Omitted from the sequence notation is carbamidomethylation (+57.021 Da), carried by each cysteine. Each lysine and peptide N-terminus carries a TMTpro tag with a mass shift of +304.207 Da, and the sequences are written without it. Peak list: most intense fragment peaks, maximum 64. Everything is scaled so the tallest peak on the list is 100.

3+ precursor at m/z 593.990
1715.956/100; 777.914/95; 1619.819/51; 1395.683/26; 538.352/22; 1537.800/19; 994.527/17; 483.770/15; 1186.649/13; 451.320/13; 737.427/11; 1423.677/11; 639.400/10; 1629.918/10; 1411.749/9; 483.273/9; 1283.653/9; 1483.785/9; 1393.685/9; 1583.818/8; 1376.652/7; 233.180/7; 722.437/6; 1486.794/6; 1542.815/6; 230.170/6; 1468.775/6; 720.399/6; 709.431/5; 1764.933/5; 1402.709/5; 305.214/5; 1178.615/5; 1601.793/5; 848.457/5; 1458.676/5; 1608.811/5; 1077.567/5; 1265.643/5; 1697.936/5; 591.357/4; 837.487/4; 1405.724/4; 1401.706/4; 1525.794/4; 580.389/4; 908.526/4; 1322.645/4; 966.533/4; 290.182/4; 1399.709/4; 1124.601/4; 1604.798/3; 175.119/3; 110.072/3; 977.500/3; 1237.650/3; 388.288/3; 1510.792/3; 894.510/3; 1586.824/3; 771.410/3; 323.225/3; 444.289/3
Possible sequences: {"RFEQEM[Oxidation]TSK": "high, 99%"}
Mods: oxidation on M6; Chemical formula: C64[13C]14H128N16[15N]4O24S; Calculated mass: 1778.9482 Da; Matched intensity: 20%; Bond coverage: 5 of 8; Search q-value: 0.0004; Protein: non-specific serine/threonine protein kinase (SLK, A0A9F2WE87); Precursor neutral mass: 1778.948 Da; Residues the ladder does not order: R1-E3, Q4-E5
Fragment assignments: 538.352 [y2]; 994.527 [b5]; 451.320 [y1]; 737.427 [b3]; 639.400 [y3]; 722.437 [y4-CH4SO]; 720.399 [b3-NH3]; 709.431 [a3]; 305.214 [tag ion]; 1178.615 [b7-CH4SO]; 848.457 [b4-NH3]; 1077.567 [b6-CH4SO]; 1265.643 [b8-CH4SO]; 591.357 [b2-NH3]; 580.389 [a2]; 966.533 [a5]; 977.500 [b5-NH3]

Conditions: Sample from Python bivittatus. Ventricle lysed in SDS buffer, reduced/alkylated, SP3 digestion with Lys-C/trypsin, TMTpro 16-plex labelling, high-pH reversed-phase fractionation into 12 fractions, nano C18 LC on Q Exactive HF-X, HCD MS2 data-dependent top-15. Sample conditions: material: heart ventricle tissue; mixed: pooled feeding timepoints (TMT multiplex). Enzymatic digestion was performed using trypsin. Analysis was carried out on Q Exactive HF-X. The software merged each recognised isotope cluster into one peak at charge 1.